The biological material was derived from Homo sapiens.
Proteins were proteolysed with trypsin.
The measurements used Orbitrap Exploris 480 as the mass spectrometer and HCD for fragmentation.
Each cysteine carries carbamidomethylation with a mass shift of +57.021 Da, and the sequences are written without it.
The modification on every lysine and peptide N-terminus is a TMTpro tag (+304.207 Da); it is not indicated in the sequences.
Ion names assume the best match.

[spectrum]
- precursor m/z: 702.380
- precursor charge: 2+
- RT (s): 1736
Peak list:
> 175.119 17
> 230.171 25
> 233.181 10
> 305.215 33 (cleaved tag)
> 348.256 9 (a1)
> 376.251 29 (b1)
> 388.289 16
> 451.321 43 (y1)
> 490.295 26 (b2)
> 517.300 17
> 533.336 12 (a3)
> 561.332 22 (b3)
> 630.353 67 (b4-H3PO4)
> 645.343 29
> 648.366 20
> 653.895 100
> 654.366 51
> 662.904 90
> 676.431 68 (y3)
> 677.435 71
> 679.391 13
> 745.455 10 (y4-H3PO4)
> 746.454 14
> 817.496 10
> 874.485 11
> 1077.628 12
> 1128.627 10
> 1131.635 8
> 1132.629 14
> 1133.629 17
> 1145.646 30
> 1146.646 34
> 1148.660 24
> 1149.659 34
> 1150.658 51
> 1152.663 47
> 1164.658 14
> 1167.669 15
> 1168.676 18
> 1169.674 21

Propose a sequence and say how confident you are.
#1 ANAS[+79.9663]PQK: 0.98

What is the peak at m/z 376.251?
That's b1 at m/z 376.251, in other words the first residue (A), charge 1+.